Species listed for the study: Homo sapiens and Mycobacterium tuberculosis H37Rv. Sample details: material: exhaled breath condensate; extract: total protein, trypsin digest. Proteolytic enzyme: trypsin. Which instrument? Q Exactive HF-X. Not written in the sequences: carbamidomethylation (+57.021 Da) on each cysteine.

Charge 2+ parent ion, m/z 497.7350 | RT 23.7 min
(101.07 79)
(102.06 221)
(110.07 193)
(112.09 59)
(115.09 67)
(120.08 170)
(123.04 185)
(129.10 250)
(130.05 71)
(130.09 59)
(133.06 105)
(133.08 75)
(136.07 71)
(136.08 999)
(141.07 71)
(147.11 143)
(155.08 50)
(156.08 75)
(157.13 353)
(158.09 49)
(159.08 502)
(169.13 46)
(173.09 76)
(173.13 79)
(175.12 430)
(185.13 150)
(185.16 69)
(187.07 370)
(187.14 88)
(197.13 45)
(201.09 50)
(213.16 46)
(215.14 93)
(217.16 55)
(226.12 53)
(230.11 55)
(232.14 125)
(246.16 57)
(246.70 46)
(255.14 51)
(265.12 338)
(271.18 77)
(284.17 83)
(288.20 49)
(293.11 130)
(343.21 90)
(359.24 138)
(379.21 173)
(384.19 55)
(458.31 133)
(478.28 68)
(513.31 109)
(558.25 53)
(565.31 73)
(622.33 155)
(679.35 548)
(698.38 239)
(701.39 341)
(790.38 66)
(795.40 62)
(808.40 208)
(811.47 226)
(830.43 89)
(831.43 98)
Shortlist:
#1 DAEGGSVFGR (confidence 99%)
PTMs: none
Chemical formula: C41H63N13O16
Share of listed intensity explained: 34%
Bonds covered: 8 of 9
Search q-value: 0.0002
Protein match: Hydroxyacyl-CoA dehydrogenase ChsB1 (chsB1, O53547)
Taxon: Mycobacterium tuberculosis
Neutral mass: 993.455 Da
Order taken from the database: D1-A2
Assigned peaks: 679.35 -> y7+, 159.08 -> a2+, 175.12 -> y1+, 187.07 -> b2+, 102.06 -> immonium E, 808.40 -> y8+, 379.21 -> y3+, 120.08 -> immonium F, 622.33 -> y6+, 232.14 -> y2+, 565.31 -> y5+, 478.28 -> y4+, 790.38 -> y8-H2O+, 112.09 -> immonium R-NH3, 158.09 -> y1-NH3+